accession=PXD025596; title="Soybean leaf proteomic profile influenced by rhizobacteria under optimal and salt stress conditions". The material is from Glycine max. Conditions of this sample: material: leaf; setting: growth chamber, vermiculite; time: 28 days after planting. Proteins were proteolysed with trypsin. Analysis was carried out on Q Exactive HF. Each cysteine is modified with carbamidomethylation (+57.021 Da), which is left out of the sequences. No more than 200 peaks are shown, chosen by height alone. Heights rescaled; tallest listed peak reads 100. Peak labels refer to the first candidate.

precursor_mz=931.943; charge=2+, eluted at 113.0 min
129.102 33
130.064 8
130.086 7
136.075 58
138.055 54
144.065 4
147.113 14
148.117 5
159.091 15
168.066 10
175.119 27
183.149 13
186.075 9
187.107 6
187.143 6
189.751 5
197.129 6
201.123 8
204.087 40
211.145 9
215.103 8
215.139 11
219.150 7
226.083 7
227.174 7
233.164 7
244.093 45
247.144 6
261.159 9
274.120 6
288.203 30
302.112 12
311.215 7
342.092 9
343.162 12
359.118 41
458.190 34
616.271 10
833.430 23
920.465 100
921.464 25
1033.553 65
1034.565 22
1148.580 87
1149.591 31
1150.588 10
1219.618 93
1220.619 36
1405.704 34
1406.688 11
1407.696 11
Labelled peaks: 920.465 (y8) | 1219.618 (y11) | 1148.580 (y10) | 1033.553 (y9) | 244.093 (int. DQ) | 359.118 (int. DQD) | 1220.619 (y11 M+1) | 1405.704 (y12) | 458.190 (b4) | 1149.591 (y10 M+1) | 288.203 (y2) | 175.119 (y1) | 921.464 (y8 M+1) | 833.430 (y7) | 1034.565 (y9 M+1) | 159.091 (W immonium) | 302.112 (int. DW) | 343.162 (b3) | 1150.588 (y10 M+2) | 201.123 (int. IS) | 215.103 (b2) | 187.107 (a2) | 274.120 (int. DW-28)
Candidates, best first:
1. VDQDWADISSSLEEIR (prob. 99%)
Modified residues: none | Calculated monoisotopic mass: 1861.8694 Da | Bonds covered: 10 of 15 | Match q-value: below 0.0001 | Protein match: Peptidase M16C associated domain-containing protein (LOC100778773, A0A0R4J2L6) | Taxon: Glycine max | Stretches of unproven order: V1-D2, S10-E14